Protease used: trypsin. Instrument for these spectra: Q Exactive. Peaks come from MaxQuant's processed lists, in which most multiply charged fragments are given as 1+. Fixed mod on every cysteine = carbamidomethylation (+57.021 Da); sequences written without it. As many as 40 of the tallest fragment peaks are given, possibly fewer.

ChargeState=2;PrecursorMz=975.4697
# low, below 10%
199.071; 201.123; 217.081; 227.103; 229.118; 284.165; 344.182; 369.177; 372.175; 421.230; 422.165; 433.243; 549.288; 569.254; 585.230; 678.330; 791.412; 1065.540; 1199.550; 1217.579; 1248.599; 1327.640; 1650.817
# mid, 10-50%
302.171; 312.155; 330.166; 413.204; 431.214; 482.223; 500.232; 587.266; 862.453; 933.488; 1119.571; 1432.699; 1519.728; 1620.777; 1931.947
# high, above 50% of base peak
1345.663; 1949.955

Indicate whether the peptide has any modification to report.
Yes, record acetylation on the N-terminus.

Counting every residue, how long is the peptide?
Number of residues: 17.

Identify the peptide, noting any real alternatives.
[+42.0106]-SSLTSSPEWAALEQHHK 0.99

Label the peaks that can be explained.
- b2-18, 199.071
- internal SL, 201.123
- b2, 217.081
- internal PE, 227.103
- a3, 302.171
- b3-18, 312.155
- b3, 330.166
- b4-18, 413.204
- y3, 421.230
- b4, 431.214
- b5-18, 500.232
- y4, 549.288
- b6-18, 587.266
- y5, 678.330
- y6, 791.412
- y7, 862.453
- y8, 933.488
- y9, 1119.571
- y10, 1248.599
- y11, 1345.663
- y12, 1432.699
- y13, 1519.728
- y14, 1620.777

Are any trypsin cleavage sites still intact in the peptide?
None present.

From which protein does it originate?
Glucose-6-phosphate isomerase (NEMVEDRAFT_v1g189712, A7SGU1), residues 2 to 18.

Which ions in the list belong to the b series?
b2, b3 and b4.